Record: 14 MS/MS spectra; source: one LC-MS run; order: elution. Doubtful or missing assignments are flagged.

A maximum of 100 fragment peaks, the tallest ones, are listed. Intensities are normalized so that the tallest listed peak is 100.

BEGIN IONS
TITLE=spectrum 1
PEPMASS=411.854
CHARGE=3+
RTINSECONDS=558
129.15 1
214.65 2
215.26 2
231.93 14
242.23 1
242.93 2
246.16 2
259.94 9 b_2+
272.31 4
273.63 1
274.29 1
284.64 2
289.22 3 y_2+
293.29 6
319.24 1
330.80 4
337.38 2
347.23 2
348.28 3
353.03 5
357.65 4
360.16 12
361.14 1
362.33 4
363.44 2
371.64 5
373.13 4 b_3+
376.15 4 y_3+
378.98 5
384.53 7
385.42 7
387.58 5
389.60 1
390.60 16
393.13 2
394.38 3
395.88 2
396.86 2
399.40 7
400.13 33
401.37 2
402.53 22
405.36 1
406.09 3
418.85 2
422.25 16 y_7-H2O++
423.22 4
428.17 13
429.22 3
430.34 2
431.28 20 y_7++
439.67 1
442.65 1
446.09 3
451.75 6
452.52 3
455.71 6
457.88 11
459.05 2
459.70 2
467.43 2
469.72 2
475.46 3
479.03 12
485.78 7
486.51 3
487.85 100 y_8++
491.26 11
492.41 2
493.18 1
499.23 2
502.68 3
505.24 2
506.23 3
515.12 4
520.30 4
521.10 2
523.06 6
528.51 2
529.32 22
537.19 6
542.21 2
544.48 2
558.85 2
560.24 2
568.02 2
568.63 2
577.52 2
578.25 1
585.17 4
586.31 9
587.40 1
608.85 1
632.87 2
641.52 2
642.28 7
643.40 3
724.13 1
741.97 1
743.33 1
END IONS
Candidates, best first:
#1 C(cam)VLSNHM(ox)SNR [0.99]
From protein: Putative protease (C8U37_103151, A0A2T5IPK9); Location: 180-189

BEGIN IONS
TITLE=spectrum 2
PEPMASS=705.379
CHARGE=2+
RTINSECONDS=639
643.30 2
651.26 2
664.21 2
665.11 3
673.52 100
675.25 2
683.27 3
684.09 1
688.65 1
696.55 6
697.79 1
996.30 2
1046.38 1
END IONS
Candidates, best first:
#1 TGVRPNVVGM(ox)HAR [0.60]

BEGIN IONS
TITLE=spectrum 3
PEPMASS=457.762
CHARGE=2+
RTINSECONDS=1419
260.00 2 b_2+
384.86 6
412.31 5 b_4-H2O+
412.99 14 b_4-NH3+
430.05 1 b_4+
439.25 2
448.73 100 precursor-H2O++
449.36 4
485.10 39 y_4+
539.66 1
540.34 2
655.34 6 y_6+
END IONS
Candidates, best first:
#1 QMGLPIQK [0.90]
From protein: Threonine synthase (C8U37_11926, A0A2T5IDU3); Location: 279-286

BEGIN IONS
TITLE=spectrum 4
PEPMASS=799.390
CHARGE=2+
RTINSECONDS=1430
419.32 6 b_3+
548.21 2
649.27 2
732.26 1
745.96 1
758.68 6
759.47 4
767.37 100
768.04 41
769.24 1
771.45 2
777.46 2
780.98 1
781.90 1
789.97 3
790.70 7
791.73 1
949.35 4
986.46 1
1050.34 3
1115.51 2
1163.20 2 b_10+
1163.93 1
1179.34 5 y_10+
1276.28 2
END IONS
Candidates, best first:
#1 RFDETNGETILM(ox)R [0.90]
From protein: Aspartyl/glutamyl-tRNA(Asn/Gln) amidotransferase subunit B (gatB, A0A2T5IMB8); Location: 248-260

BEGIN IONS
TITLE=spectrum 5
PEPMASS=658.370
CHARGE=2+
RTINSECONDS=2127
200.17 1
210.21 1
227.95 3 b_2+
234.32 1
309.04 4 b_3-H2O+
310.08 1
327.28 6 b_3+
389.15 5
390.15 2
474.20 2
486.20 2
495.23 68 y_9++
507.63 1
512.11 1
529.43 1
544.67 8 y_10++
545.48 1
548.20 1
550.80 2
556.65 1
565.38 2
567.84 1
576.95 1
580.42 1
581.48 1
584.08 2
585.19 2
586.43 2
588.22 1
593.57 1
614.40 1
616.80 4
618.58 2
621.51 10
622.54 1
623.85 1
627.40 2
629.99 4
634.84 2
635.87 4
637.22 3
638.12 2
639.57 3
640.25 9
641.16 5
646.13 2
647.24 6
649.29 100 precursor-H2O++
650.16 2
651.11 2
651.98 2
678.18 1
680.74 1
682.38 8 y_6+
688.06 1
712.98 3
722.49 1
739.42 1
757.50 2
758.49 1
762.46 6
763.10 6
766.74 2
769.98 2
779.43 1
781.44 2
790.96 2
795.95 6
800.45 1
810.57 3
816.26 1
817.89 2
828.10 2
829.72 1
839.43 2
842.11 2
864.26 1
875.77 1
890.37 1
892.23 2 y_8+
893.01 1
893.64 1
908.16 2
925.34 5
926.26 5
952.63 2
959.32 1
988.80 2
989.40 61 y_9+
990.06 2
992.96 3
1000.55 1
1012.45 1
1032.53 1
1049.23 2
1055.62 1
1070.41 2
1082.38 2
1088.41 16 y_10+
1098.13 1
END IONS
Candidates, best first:
#1 QVVPPLTEAFSK [0.98]
From protein: Probable manganese-dependent inorganic pyrophosphatase (ppaC, A0A2T5IKW1); Location: 298-309

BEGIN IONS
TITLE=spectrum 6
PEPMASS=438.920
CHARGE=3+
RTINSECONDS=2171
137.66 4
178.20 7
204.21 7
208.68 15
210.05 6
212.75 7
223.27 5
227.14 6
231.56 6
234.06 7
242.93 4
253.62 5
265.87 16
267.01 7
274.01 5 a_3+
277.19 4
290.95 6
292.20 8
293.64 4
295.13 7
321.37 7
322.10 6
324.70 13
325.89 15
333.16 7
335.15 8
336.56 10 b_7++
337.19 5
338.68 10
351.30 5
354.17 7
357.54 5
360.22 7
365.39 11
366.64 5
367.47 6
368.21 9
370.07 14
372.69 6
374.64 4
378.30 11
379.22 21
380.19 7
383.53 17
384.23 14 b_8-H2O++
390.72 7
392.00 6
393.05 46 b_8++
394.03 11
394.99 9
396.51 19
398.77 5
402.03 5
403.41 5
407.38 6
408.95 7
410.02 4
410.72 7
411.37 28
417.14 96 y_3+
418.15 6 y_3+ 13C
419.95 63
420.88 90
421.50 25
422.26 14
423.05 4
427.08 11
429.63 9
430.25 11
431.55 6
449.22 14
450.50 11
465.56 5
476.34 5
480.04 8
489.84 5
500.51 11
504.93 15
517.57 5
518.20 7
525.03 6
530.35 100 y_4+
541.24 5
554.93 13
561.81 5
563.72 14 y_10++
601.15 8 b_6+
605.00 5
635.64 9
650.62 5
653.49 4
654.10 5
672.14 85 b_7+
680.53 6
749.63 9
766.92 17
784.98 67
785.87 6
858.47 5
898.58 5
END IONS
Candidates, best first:
#1 TSIAIDAIINQR [0.90]
From protein: ATP synthase subunit alpha (atpA, A0A2T5IN56); Location: 176-187

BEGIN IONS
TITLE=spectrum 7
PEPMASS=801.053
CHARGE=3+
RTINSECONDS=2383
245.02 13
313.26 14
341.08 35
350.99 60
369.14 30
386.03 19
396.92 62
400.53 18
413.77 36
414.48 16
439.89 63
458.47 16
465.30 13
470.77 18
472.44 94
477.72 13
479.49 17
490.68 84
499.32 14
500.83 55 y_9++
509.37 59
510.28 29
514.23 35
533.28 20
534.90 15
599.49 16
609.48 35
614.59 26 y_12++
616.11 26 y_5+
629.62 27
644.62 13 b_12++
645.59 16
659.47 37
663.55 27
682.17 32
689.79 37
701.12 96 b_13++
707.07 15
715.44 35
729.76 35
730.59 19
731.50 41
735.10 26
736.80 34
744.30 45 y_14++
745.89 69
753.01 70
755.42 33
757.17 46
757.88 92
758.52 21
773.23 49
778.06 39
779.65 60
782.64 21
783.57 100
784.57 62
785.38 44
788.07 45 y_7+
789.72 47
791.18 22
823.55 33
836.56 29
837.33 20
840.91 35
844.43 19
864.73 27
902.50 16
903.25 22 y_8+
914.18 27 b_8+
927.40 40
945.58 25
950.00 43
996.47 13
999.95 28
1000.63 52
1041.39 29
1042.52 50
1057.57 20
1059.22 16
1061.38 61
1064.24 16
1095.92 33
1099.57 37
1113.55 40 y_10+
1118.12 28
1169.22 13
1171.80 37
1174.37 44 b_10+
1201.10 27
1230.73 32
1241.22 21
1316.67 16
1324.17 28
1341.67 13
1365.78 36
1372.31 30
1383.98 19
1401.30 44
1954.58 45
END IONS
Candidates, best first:
#1 FYQASTSELFGGLPDTAPQSER [0.90]
From protein: GDP-mannose 4,6-dehydratase (gmd, A0A2T5IQ36); Location: 125-146

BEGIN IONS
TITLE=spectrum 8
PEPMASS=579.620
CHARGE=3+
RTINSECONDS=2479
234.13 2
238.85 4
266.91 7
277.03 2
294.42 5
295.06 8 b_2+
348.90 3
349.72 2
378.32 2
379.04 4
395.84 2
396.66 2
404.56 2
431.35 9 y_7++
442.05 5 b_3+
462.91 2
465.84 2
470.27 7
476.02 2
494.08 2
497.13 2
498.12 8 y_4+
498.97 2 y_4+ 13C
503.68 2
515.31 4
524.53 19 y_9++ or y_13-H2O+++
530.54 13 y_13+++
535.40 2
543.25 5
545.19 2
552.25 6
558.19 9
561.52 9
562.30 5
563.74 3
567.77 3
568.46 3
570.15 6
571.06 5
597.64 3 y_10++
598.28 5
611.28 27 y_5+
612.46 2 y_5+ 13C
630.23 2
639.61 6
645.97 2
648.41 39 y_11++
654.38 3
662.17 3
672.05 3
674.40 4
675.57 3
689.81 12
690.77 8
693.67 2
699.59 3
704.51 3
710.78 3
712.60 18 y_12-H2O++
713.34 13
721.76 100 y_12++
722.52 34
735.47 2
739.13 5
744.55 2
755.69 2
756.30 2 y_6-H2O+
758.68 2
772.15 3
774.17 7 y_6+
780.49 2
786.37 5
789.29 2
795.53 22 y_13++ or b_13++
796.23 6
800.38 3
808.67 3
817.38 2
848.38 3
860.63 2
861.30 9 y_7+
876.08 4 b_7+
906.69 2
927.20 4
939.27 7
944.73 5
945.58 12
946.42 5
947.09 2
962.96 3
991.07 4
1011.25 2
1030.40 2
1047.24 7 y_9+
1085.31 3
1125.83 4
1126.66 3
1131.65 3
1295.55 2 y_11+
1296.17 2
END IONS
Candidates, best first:
#1 FFM(ox)TFGESYLTHLK [0.99]
From protein: Carboxynorspermidine dehydrogenase (C8U37_12522, A0A2T5IAU4); Location: 252-265

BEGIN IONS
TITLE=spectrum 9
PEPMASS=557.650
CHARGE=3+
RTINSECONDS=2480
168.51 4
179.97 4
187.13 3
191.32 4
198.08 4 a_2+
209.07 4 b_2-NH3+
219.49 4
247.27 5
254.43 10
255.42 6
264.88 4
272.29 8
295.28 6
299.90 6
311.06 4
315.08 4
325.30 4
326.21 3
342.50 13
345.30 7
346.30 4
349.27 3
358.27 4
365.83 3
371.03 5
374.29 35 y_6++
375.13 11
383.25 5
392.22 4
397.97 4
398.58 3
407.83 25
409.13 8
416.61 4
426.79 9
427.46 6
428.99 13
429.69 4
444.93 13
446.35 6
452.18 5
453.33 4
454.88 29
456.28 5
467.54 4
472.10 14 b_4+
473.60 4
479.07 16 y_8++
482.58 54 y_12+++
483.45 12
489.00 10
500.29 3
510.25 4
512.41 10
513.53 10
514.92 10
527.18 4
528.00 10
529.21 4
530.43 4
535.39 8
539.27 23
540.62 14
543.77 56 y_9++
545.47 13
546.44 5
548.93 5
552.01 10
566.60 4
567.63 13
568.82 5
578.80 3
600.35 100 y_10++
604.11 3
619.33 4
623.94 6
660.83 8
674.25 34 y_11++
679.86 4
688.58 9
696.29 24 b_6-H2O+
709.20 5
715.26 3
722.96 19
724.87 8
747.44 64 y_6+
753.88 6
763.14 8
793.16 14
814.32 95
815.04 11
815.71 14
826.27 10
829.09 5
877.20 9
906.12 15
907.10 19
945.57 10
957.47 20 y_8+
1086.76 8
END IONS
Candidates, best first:
#1 QPVFLEPLPAFERK [0.99]
From protein: RNA-binding protein KhpB (khpB, A0A2T5IIM1); Location: 227-240

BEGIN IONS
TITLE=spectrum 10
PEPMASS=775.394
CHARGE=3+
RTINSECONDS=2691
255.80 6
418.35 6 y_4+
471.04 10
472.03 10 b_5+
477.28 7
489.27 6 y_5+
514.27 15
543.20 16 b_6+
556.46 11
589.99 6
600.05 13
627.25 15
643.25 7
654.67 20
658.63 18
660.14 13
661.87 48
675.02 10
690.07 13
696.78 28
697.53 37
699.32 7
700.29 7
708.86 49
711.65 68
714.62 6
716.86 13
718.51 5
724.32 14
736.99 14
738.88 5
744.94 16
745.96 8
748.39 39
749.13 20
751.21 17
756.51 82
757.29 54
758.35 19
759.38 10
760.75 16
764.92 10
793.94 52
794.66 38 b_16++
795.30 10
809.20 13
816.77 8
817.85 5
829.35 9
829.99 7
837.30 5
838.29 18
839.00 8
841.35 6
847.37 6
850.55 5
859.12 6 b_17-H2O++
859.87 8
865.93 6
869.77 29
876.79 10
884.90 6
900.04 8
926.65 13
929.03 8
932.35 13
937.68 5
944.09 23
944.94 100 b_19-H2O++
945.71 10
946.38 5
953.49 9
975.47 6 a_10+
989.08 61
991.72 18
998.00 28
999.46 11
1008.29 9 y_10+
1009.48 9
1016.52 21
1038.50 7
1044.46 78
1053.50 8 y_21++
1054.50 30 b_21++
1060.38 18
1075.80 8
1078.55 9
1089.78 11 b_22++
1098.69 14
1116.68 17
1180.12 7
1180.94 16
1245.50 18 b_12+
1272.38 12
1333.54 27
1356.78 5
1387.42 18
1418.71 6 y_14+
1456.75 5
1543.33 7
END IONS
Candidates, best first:
#1 AM(ox)PGVAFTDPELATIGFTAAEAK [0.90]
From protein: Dihydrolipoyl dehydrogenase (C8U37_101220, A0A2T5IRC5); Location: 348-370

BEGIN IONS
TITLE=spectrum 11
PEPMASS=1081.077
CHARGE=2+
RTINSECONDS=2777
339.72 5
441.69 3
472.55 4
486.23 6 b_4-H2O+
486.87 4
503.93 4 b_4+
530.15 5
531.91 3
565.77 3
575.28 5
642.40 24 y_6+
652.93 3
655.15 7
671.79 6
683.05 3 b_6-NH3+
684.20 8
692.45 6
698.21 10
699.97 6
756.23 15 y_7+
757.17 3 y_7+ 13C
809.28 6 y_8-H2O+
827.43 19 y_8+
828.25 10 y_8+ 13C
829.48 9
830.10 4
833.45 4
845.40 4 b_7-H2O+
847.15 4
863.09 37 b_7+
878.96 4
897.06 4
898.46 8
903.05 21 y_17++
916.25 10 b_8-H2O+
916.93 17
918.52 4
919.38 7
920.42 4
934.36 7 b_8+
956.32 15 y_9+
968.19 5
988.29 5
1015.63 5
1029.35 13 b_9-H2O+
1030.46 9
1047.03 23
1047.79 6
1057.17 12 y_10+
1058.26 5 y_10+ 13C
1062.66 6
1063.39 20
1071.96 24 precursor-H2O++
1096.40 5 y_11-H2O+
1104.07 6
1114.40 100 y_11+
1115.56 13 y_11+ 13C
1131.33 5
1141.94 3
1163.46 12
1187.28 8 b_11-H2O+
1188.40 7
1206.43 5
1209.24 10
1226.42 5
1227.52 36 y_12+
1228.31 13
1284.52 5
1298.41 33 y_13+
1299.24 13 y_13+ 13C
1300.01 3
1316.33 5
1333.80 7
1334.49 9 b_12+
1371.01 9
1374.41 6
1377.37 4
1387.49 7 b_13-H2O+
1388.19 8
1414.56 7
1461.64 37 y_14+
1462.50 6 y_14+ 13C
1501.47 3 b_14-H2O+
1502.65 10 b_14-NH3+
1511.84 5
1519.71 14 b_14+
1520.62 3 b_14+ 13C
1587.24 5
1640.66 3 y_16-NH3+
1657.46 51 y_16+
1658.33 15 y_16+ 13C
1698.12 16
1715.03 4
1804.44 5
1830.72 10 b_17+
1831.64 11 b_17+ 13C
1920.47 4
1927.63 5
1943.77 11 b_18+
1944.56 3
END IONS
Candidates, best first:
#1 QLDFPVYALGTEANPVDIAK [0.90]
From protein: Signal recognition particle protein (ffh, A0A2T5IAF9); Location: 155-174

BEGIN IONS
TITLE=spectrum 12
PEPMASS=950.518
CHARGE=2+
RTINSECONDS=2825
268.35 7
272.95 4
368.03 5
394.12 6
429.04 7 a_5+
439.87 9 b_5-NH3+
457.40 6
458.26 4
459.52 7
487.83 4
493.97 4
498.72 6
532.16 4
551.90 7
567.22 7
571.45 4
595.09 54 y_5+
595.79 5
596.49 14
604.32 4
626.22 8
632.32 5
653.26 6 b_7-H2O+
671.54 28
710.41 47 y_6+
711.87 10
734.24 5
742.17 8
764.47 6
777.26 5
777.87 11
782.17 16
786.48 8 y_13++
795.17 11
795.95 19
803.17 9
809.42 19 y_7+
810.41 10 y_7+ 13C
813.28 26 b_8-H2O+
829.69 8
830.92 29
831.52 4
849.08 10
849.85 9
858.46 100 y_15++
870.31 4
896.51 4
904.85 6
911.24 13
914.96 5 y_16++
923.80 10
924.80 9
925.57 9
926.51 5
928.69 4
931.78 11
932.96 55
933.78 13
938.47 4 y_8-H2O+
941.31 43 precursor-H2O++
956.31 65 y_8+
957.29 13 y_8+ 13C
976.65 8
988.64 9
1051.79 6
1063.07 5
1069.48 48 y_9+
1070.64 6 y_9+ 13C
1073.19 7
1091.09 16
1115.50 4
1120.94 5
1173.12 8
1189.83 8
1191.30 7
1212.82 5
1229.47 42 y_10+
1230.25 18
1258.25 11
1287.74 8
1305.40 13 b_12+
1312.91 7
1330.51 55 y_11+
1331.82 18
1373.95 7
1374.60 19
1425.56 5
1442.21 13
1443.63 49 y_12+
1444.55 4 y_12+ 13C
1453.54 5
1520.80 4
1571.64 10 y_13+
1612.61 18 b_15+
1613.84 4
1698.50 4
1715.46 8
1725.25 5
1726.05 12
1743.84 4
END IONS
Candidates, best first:
#1 AIGSQLTC(cam)IFVDHGLLR [0.99]
From protein: GMP synthase [glutamine-hydrolyzing] (guaA, A0A2T5IMV0); Location: 245-261

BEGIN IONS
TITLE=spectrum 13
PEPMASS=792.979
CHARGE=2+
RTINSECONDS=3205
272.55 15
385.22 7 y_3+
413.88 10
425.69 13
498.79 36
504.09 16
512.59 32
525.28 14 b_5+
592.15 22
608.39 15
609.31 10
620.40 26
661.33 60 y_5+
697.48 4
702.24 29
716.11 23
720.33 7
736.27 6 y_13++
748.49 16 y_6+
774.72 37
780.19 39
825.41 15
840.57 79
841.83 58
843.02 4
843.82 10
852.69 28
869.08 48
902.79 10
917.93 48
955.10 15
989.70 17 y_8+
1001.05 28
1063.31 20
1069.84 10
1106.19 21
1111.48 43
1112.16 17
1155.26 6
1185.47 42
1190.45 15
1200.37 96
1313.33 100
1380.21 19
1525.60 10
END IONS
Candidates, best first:
#1 LQVALAQLSYLLPR [0.99]
From protein: GTPase HflX (hflX, A0A2T5IKH8); Location: 121-134

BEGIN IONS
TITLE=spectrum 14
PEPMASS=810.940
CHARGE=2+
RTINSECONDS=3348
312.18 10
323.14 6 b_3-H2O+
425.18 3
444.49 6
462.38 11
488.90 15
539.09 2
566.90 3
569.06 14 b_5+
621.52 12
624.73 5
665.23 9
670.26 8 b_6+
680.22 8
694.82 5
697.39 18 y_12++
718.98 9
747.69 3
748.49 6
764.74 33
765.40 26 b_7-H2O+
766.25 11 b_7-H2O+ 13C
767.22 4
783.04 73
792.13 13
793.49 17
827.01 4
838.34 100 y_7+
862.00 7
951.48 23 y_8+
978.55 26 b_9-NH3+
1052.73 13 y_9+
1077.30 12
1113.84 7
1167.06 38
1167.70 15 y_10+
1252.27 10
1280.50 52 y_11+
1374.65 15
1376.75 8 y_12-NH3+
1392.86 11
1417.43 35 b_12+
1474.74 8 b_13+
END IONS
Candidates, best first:
#1 NLLIDTLPDFFQGK [0.99]
From protein: Methionyl-tRNA formyltransferase (fmt, A0A2T5IRG2); Location: 175-188

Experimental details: Origin (species): Trichococcus patagoniensis. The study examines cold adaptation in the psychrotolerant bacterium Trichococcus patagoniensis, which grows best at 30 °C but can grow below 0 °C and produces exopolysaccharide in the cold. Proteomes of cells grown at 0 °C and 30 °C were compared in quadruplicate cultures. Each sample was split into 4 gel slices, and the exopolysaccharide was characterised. Cells lysed by French press; 40 µg protein run briefly on SDS gel, Coomassie stained, reduced and carbamidomethylated, cut into 4 slices, in-gel trypsin digestion; nanoLC–LTQ-Orbitrap XL MS/MS. Proteolysis: trypsin. Precursor fragmentation: CID. Expect fragment mass errors of up to 0.5 m/z.